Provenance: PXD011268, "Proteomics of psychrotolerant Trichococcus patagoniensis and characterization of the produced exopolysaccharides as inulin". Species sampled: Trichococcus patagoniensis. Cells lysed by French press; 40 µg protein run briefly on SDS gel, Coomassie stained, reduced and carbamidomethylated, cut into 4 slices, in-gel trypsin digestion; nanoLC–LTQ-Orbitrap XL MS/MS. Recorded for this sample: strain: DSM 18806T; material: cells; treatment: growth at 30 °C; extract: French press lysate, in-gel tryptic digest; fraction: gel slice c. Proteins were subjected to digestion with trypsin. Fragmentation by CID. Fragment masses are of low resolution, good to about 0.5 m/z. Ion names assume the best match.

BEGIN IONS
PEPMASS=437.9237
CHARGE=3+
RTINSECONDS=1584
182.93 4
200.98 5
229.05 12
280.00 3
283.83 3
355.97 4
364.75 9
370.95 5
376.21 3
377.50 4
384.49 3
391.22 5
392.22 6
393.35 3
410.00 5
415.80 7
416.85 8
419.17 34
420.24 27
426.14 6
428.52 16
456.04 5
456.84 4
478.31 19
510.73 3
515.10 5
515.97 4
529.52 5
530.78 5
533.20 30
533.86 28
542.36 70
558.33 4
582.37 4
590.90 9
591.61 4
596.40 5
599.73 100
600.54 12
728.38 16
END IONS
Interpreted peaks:
y6: 728.38
y6^2: 364.75
y7^2: 428.52
y8^2: 478.31
y9^2: 542.36
y10^2: 599.73
b2: 229.05
y9-18^2: 533.20
y10-18^2: 590.90
a2: 200.98
Proposed peptide: IDQVKPEELLK - 99%
Molecular formula: C59H102N14O19
Theoretical neutral mass: 1310.7446 Da
Mass error: +3.6 ppm
Intensity explained: 57%
Bond coverage: 5 of 10
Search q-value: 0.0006